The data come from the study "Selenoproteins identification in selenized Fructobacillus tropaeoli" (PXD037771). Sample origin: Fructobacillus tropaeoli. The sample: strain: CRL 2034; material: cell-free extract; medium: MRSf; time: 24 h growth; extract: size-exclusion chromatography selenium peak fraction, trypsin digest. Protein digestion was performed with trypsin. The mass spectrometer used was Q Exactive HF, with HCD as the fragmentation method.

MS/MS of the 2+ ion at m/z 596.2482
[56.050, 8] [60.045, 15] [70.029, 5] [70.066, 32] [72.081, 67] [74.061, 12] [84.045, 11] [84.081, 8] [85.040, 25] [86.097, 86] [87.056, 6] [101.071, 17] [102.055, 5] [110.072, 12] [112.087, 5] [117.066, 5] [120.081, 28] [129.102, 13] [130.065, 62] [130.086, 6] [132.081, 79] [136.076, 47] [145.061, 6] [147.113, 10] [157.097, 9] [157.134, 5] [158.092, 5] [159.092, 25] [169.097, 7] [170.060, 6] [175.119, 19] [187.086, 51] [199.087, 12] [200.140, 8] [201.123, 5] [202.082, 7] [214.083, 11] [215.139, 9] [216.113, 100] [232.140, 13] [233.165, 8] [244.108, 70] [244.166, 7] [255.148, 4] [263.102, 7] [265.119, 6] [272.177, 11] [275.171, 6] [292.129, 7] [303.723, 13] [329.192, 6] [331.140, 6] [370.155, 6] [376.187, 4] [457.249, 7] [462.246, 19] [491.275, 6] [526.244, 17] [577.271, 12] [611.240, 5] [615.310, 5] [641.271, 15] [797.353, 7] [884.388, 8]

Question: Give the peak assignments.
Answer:
y1 +R	175.119
y2 +G	232.140
y4 +FM[Oxidation]	526.244
y5 +D	641.271
b2 +GW	244.108
b3 +S	331.140
y1-NH3	158.092
y4-CH4SO	462.246
y5-CH4SO	577.271
y7-CH4SO	797.353
y8-CH4SO	884.388
b4-H2O	370.155
a2	216.113
S immonium	60.045
R-NH3 immonium	112.087
F immonium	120.081
Y immonium	136.076
W immonium	159.092

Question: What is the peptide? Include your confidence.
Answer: GWSGYDFM[Oxidation]GR (prob. 0.99)

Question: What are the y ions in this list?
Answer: y1, y2, y4 and y5.